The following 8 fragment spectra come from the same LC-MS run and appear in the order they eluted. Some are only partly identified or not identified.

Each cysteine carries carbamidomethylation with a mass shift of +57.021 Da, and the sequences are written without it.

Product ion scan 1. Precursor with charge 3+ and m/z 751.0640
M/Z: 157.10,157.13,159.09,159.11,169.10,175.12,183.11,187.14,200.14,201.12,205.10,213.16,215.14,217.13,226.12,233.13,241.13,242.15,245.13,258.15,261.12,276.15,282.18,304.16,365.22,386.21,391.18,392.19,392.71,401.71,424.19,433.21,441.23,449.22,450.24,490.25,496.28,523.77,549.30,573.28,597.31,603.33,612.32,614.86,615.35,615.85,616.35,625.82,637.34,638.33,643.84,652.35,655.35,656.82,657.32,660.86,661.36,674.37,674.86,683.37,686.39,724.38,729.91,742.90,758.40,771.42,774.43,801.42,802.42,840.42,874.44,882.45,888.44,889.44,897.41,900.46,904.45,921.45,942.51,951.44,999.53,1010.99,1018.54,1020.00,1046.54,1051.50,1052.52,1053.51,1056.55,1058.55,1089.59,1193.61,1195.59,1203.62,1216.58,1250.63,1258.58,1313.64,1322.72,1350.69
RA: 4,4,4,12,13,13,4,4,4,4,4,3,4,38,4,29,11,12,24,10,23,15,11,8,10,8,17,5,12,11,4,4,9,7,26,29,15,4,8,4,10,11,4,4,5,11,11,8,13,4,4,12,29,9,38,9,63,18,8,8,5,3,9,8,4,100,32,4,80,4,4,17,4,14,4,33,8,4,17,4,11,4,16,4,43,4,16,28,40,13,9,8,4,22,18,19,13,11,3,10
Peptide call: TRPGAATFPFFGVEPAIVDEK picked at isotope +2, 0.99
Peak assignments: 157.10 -> GV internal; 169.10 -> PA internal; 205.10 -> FG internal; 213.16 -> IV internal; 217.13 -> FP-CO internal; 226.12 -> PGA internal; 233.13 -> b5-H2O^2+; 241.13 -> b2-NH3; 245.13 -> FP internal; 258.15 -> y2-H2O; 276.15 -> y2; 282.18 -> PAI internal; 304.16 -> FGV internal; 391.18 -> y3; 392.19 -> FPF internal; 392.71 -> b8-H2O^2+; 401.71 -> b8^2+; 441.23 -> b9-H2O^2+; 449.22 -> PFFG internal; 450.24 -> b9^2+; 490.25 -> y4; 496.28 -> PAIVD internal; 523.77 -> b10^2+; 597.31 -> b11^2+; 603.33 -> y5; 625.82 -> b12^2+; 637.34 -> b7-H2O; 655.35 -> b7; 674.37 -> y6; 724.38 -> y13^2+; 771.42 -> y7; 774.43 -> a8; 802.42 -> b8; 882.45 -> b9-NH3; 900.46 -> y8; 999.53 -> y9; 1018.54 -> a10; 1046.54 -> b10; 1056.55 -> y10; 1193.61 -> b11; 1203.62 -> y11; 1250.63 -> b12; 1350.69 -> y12

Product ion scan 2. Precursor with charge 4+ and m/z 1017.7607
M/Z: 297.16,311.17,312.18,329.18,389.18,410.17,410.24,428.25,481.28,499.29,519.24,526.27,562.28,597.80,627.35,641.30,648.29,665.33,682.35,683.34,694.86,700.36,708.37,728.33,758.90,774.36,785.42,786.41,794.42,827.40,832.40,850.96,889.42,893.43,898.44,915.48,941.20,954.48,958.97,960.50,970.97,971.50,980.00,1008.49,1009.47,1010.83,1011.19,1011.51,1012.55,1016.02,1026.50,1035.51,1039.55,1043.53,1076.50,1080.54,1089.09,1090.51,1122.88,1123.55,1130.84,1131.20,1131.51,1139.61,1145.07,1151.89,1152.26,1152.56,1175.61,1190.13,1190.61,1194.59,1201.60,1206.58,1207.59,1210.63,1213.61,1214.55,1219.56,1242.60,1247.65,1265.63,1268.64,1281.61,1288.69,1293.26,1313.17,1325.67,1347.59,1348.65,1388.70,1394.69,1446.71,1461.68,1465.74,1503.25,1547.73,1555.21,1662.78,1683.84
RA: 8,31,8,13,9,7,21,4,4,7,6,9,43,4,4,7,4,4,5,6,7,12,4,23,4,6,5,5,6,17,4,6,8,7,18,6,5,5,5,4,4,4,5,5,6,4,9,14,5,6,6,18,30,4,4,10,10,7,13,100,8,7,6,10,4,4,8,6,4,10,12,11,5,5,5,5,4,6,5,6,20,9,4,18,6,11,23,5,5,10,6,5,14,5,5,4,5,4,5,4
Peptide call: NLTVANSPYTINQDDANTIINKAEALSAPQAVSDDVHR picked at isotope +2, 0.99
Peak assignments: 297.16 -> APQ internal; 311.17 -> b3-H2O; 312.18 -> y2; 329.18 -> b3; 410.24 -> b4-H2O; 428.25 -> b4; 481.28 -> b5-H2O; 499.29 -> b5; 526.27 -> y4; 562.28 -> y10^2+; 597.80 -> y11^2+; 641.30 -> y5; 682.35 -> b7-H2O; 683.34 -> b7-NH3; 700.36 -> b7; 728.33 -> y6; 827.40 -> y7; 898.44 -> y8; 954.48 -> y18^2+; 1008.49 -> y9-H2O; 1009.47 -> y9-NH3; 1026.50 -> y9; 1043.53 -> b10-H2O; 1122.88 -> y31^3+; 1123.55 -> y10; 1151.89 -> y32^3+; 1194.59 -> y11; 1210.63 -> y23^2+; 1213.61 -> y34^3+; 1281.61 -> y12; 1325.67 -> y25^2+; 1394.69 -> y13; 1446.71 -> y27^2+; 1465.74 -> y14; 1503.25 -> y28^2+; 1683.84 -> y31^2+

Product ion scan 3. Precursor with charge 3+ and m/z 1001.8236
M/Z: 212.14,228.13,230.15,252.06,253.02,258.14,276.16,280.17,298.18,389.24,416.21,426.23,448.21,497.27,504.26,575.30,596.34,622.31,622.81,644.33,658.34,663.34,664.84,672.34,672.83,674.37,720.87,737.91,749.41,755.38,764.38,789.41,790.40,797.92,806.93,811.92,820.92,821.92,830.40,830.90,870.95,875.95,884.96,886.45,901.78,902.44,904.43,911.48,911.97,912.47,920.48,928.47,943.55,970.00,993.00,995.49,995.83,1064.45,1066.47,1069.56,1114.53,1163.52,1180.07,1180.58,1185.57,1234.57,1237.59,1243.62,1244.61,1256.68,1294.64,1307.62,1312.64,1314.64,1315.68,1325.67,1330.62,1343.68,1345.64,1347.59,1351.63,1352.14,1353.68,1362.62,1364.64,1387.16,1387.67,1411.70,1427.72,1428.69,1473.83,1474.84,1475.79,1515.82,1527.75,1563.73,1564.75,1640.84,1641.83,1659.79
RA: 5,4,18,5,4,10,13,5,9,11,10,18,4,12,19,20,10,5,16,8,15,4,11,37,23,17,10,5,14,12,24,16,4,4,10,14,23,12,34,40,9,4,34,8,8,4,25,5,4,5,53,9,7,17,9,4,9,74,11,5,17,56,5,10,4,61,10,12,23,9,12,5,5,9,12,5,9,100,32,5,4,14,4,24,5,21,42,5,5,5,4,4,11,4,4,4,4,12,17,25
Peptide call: TKADLDSLRDEVPSIQAVCDDVADIEK picked at isotope +1, 0.99
Peak assignments: 212.14 -> b2-H2O; 230.15 -> b2; 258.14 -> y2-H2O; 276.16 -> y2; 280.17 -> PSI-H2O internal; 298.18 -> PSI internal; 389.24 -> y3; 416.21 -> b4; 426.23 -> PSIQ internal; 497.27 -> PSIQA internal; 504.26 -> y4; 575.30 -> y5; 596.34 -> PSIQAV internal; 622.81 -> b11^2+; 644.33 -> b6; 663.34 -> b12-H2O^2+; 672.34 -> b12^2+; 674.37 -> y6; 720.87 -> b13^2+; 755.38 -> b14-H2O^2+; 764.38 -> b14^2+; 789.41 -> y7; 811.92 -> b15-H2O^2+; 820.92 -> b15^2+; 830.40 -> y15^2+; 830.90 -> y15^2+ isotope; 875.95 -> b16-H2O^2+; 884.96 -> b16^2+; 904.43 -> y8; 911.48 -> b17-H2O^2+; 911.97 -> b17-NH3^2+; 912.47 -> b17-NH3^2+ isotope; 920.48 -> b17^2+; 970.00 -> b18^2+; 995.49 -> p-H2O^3+; 995.83 -> p-NH3^3+; 1064.45 -> y9; 1163.52 -> y10; 1180.07 -> y21^2+; 1180.58 -> y21^2+ isotope; 1234.57 -> y11; 1237.59 -> y22^2+; 1244.61 -> b11; 1307.62 -> b24^2+; 1315.68 -> a12; 1325.67 -> b12-H2O; 1343.68 -> b12; 1351.63 -> y24^2+; 1362.62 -> y12; 1387.16 -> y25^2+; 1387.67 -> y25^2+ isotope; 1428.69 -> b26^2+; 1527.75 -> b14; 1640.84 -> b15; 1659.79 -> y15

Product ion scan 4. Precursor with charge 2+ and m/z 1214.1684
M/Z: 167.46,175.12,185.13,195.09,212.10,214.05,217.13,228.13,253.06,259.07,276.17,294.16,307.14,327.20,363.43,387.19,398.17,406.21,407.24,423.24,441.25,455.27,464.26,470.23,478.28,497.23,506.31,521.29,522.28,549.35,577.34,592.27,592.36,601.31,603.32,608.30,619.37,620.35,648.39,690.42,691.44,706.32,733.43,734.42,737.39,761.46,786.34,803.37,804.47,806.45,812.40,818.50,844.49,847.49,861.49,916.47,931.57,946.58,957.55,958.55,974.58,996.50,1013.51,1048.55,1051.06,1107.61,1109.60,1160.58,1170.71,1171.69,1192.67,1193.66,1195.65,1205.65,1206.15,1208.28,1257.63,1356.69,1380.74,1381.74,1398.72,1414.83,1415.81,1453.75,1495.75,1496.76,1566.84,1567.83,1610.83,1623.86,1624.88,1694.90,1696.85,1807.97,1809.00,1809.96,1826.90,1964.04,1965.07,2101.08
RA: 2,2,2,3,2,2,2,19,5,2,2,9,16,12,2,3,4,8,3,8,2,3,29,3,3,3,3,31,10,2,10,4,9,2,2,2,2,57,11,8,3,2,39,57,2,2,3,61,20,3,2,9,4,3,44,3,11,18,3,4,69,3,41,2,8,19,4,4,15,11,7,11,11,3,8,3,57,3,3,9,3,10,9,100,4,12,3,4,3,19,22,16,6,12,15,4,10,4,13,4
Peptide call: (carb)-AIVHGVIAGIPVPFPLPNADVCK, 0.80; else none of these, 0.20
Peak assignments: 185.13 -> IA internal; 195.09 -> HG internal; 212.10 -> PN internal; 228.13 -> b2; 294.16 -> VHG internal; 307.14 -> y2; 327.20 -> b3; 398.17 -> PNAD internal; 406.21 -> y3; 407.24 -> IVHG internal; 441.25 -> PVPF internal; 455.27 -> PFPL internal; 464.26 -> b4; 521.29 -> b5; 592.27 -> y5; 592.36 -> a6; 608.30 -> PLPNAD internal; 620.35 -> b6; 706.32 -> y6; 733.43 -> b7; 786.34 -> y7-NH3; 803.37 -> y7; 804.47 -> b8; 861.49 -> b9; 946.58 -> a10; 974.58 -> b10; 1013.51 -> y9; 1051.06 -> y20^2+; 1160.58 -> y10; 1170.71 -> b12; 1205.65 -> p-NH3^2+; 1206.15 -> p-NH3^2+ isotope; 1257.63 -> y11; 1356.69 -> y12; 1414.83 -> b14; 1453.75 -> y13; 1566.84 -> y14; 1567.83 -> y14 isotope; 1623.86 -> y15; 1694.90 -> y16; 1807.97 -> y17; 1964.04 -> y19

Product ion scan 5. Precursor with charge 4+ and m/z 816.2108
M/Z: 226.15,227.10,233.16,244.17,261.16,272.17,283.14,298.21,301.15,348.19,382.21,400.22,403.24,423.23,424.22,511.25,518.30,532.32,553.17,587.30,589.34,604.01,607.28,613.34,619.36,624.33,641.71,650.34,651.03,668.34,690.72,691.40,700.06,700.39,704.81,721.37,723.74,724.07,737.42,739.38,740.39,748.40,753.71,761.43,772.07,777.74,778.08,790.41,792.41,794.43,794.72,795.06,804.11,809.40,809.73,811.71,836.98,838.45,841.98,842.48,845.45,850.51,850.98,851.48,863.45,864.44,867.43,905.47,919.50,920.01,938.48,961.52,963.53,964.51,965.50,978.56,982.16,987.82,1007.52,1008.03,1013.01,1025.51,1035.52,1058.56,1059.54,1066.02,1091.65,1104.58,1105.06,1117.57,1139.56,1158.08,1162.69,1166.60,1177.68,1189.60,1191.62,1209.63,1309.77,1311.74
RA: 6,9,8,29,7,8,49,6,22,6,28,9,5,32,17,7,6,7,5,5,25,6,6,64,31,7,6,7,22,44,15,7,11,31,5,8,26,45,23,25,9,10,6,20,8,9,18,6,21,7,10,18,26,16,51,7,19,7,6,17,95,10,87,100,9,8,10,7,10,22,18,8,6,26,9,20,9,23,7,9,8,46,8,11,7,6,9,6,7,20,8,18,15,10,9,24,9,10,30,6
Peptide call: RLEAALIPFRDFASLHLFALQLLINSYK picked at isotope +2, 0.85; else none of these, 0.15
Peak assignments: 298.21 -> ALI internal; 382.21 -> b3-NH3; 511.25 -> y4; 613.34 -> b16^3+; 624.33 -> y5; 651.03 -> b17^3+; 700.06 -> b18^3+; 700.39 -> b18^3+ isotope; 723.74 -> b19^3+; 724.07 -> b19^3+ isotope; 737.42 -> y6; 761.43 -> b20^3+; 794.43 -> b14^2+; 804.11 -> b21^3+; 841.98 -> b15-H2O^2+; 842.48 -> b15-NH3^2+; 850.51 -> y7; 850.98 -> b15^2+; 851.48 -> b15^2+ isotope; 919.50 -> b16^2+; 920.01 -> b16^2+ isotope; 961.52 -> y8-NH3; 978.56 -> y8; 1091.65 -> y9; 1162.69 -> y10; 1309.77 -> y11

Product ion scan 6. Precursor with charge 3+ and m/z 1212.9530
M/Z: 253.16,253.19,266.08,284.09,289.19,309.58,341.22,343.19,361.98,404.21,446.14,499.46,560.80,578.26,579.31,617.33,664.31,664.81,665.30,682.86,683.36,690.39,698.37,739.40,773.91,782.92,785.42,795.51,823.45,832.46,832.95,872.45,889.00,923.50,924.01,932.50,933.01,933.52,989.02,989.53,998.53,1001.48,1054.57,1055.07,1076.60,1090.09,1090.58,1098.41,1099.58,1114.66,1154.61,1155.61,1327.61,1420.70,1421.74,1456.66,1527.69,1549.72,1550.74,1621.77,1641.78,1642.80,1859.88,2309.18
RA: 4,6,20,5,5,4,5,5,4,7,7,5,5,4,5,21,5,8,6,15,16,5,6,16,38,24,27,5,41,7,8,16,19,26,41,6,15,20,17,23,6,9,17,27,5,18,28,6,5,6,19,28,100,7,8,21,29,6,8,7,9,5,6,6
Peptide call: WRPIHTVETIMLSVISMLAEPNDESPANVDAAK picked at isotope +2, 0.99
Peak assignments: 289.19 -> y3; 343.19 -> b2; 404.21 -> y4; 560.80 -> b9^2+; 617.33 -> y6; 664.31 -> y13^2+; 664.81 -> y13^2+ isotope; 682.86 -> b11^2+; 683.36 -> b11^2+ isotope; 690.39 -> b5; 739.40 -> b12^2+; 773.91 -> b13-H2O^2+; 782.92 -> b13^2+; 785.42 -> y8; 823.45 -> b14-H2O^2+; 832.46 -> b14^2+; 872.45 -> y9; 889.00 -> b15^2+; 923.50 -> b16-H2O^2+; 924.01 -> b16-NH3^2+; 932.50 -> b16^2+; 933.01 -> b16^2+ isotope; 933.52 -> b16^2+ 2nd isotope; 989.02 -> b17-H2O^2+; 989.53 -> b17-NH3^2+; 1001.48 -> y10; 1054.57 -> b18^2+; 1055.07 -> b18^2+ isotope; 1090.09 -> b19^2+; 1090.58 -> b19^2+ isotope; 1154.61 -> b20^2+; 1327.61 -> y13; 1456.66 -> y14; 1527.69 -> y15

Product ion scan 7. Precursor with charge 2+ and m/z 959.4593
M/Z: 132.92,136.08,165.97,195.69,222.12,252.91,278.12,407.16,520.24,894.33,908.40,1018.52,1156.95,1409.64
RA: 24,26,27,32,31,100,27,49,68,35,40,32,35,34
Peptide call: (carb)-YAEILYTIGDLESMEK, 0.40; else none of these, 0.60
Peak assignments: 136.08 -> immonium Y; 278.12 -> b2; 407.16 -> b3; 520.24 -> b4; 908.40 -> y8

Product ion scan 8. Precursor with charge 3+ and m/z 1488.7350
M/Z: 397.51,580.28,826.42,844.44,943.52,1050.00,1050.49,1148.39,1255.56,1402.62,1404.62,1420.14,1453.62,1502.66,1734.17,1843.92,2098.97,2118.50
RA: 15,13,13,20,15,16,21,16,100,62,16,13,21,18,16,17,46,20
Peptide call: GTTAELSALVVQYVNFADQELLPAAATWVFPTYGMMQYHK picked at isotope +3, 0.35; else GTTAELSALVVQYVN(deam)FADQELLPAAATWVFPTYGMMQYHK picked at isotope +2, 0.15; else none of these, 0.50
Either deamidation, or the instrument picked a heavier isotope.
Peak assignments (top candidate): 826.42 -> b9-H2O; 844.44 -> b9; 943.52 -> b10; 1050.00 -> y18^2+; 1255.56 -> y10; 1402.62 -> y11; 2098.97 -> y18

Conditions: The sample under study is from Nematostella vectensis. The study compares proteomes, especially toxin abundances, across life stages of the sea anemone Nematostella vectensis. Unfertilized eggs (4 replicates) were re-run separately from other stages to avoid carry-over of abundant adult toxins, and one adult female sample was re-run for comparability with the earlier dataset. Digest: trypsin. Instrument and fragmentation method: Q Exactive, HCD.